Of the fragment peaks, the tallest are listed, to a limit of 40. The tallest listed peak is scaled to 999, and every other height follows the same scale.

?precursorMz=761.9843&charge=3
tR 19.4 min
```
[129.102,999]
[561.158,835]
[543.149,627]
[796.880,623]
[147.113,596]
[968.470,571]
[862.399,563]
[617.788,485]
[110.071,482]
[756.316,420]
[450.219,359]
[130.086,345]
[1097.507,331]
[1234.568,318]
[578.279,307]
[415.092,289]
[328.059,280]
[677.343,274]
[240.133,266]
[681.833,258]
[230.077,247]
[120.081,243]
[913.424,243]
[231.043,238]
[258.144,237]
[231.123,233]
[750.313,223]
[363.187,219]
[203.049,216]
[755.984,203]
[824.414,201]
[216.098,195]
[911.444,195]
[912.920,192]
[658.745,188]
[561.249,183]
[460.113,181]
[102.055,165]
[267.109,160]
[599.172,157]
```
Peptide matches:
#1 C[+39.9949]SDNTMTEKHEGSFVQSSEK 75%
Measured neutral mass: 2282.931 Da
Interpreted peaks: [(102.055, "imm. E"), (110.071, "imm. H"), (120.081, "imm. F"), (129.102, "y1-H2O"), (130.086, "y1-NH3"), (147.113, "y1"), (203.049, "a2"), (216.098, "int. NT"), (230.077, "int. DN"), (231.043, "b2"), (258.144, "y2-H2O"), (267.109, "int. HE"), (328.059, "b3-H2O"), (363.187, "y3"), (450.219, "y4"), (460.113, "b4"), (543.149, "b5-H2O"), (561.158, "b5"), (561.249, "y5-NH3"), (578.279, "y5"), (617.788, "y11++"), (658.745, "b11++"), (677.343, "y6"), (681.833, "y12++"), (755.984, "p-H2O+++"), (756.316, "p-NH3+++"), (796.880, "y14++"), (824.414, "y7"), (862.399, "y15++"), (911.444, "y8"), (912.920, "y16++"), (913.424, "y16++ isotope"), (968.470, "y9"), (1097.507, "y10"), (1234.568, "y11")]

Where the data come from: Derived from Salmo salar. Experimental condition: material: blood serum. Digestion protease: trypsin. Note that the data were acquired on Q Exactive with HCD fragmentation.